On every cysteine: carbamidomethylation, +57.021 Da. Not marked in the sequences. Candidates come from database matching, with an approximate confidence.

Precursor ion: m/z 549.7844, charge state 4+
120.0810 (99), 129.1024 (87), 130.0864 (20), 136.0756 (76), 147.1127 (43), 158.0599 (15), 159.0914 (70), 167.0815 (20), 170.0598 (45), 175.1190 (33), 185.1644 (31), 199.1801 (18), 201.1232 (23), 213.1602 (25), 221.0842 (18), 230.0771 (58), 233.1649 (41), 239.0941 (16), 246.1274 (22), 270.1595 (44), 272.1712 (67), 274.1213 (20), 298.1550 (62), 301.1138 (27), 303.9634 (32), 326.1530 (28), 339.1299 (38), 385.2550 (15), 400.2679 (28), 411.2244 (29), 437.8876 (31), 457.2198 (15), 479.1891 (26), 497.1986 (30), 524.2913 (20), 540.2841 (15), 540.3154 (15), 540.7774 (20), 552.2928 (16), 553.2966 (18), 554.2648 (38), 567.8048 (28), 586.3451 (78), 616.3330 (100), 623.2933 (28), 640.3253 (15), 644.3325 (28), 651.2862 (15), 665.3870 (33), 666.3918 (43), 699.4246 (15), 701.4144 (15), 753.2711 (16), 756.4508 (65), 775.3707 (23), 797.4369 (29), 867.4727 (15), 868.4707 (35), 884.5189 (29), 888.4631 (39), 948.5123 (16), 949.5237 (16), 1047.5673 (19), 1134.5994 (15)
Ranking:
1. WKPPMIDN[Ammonia-loss]PSYQGIWKPR - more likely than not
Neutral mass: 2195.108 Da
Ions assigned: y1 175.1190, y2 272.1712, y3 400.2679, y4 586.3451, y5 699.4246, y6 756.4508, y7 884.5189, y8 1047.5673, y8(2+) 524.2913, y9 1134.5994, y9(2+) 567.8048, y10(2+) 616.3330, y10(3+) 411.2244, b5 640.3253, y7-NH3 867.4727, b2-NH3 298.1550, b5-NH3 623.2933, PPM internal 326.1530, PPMID internal 554.2648, imm Y 136.0756, imm W 159.0914

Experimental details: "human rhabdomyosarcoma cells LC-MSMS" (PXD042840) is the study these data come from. The sample material stems from Homo sapiens. Sample conditions: strain: RD cell line; EV-A71 strain H; material: cells; medium: DMEM with 2% FBS; treatment: EV-A71 infection + vehicle (PBS); dose: MOI 0.01; time: 24 h. Digest: trypsin. MS/MS on Q Exactive HF, fragmentation by HCD.